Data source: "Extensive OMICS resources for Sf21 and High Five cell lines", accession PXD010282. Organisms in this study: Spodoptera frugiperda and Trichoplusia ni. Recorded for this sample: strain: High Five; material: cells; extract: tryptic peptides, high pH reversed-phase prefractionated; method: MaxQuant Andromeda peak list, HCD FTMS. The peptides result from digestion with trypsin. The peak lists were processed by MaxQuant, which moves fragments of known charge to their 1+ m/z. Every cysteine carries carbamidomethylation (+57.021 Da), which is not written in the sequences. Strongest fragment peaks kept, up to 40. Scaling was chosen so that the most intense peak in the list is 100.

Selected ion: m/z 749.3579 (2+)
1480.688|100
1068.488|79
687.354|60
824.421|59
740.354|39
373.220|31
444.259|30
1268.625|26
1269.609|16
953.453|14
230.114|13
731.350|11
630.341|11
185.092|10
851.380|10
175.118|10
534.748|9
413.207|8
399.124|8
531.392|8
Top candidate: QTSIDEHGWAPTR
P(correct): 99%
Close rivals: -
Formula: C64H96N20O22
Calculated mass: 1496.7008 Da
Mass error: +0.3 ppm
Order not fixed by the main ion series: Q1-T2, S3-I4, P11-T12
Labelled peaks: 175.118 = y1, 230.114 = b2, 373.220 = y3, 413.207 = b4-17, 444.259 = y4, 534.748 = y9^2+, 630.341 = y5, 687.354 = y6, 740.354 = p-18^2+, 824.421 = y7, 953.453 = y8, 1068.488 = y9, 1268.625 = y11